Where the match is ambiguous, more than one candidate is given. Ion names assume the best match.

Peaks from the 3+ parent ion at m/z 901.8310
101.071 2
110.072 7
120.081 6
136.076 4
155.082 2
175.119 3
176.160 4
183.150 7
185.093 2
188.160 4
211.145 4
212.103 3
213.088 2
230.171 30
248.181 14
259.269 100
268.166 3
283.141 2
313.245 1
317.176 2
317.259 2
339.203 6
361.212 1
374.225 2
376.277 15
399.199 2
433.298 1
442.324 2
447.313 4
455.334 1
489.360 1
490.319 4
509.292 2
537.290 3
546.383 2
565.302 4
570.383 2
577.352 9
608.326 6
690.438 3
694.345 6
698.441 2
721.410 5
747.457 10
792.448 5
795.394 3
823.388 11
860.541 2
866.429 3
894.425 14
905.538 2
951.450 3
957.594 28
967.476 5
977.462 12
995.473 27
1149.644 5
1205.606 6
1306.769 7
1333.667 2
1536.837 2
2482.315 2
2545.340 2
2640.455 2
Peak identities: {"y1": 376.277, "y2": 490.319, "y3": 577.352, "y4": 690.438, "y5": 747.457, "y6": 860.541, "y7": 957.594, "y15 2+": 905.538, "b1": 361.212, "b3": 565.302, "b4": 694.345, "b5": 823.388, "b6": 894.425, "b7": 995.473, "b9": 1205.606, "b10": 1333.667, "b7-H2O": 977.462, "a5": 795.394, "a6": 866.429, "a7": 967.476, "internal-PLG": 268.166, "internal-PIQ": 339.203, "immonium Q": 101.071, "immonium F": 120.081, "whole tag": 230.171}
First choice: [TMT6plex]-MGFEEATPIQAQTIPLGLSNK[TMT6plex]
Probability correct: 99%
Alternatives: none close
Modified residues: a TMT 6/10/11-plex tag on the N-terminus and a TMT 6/10/11-plex tag on K21
Precursor error: -0.3 ppm
Share of listed intensity explained: 49%
Bond coverage: 15 of 20
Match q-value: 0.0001
Measured neutral mass: 2702.471 Da
Order not fixed by the main ion series: G2-F3, P8-I9, A11-I14
Another precursor seems to contribute: [TMT6plex]-GSYAIALFDNDNRETIFVAK[TMT6plex]/3 at m/z 901.49, with b2 374.225, y2 447.313, b3 537.290, y3 546.383, b4 608.326, b5 721.410, b6 792.448, y9 1306.769

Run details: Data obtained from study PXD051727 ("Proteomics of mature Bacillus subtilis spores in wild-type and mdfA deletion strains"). Organism(s): Bacillus subtilis PY79. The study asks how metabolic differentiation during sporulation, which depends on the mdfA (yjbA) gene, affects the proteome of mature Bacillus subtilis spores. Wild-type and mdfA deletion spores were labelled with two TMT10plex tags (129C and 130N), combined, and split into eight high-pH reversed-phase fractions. Experimental condition: strain: PY79; material: mature spores; extract: high pH reversed-phase peptide fraction; fraction: 5. Proteolytic enzyme: trypsin. Which instrument? Orbitrap Fusion.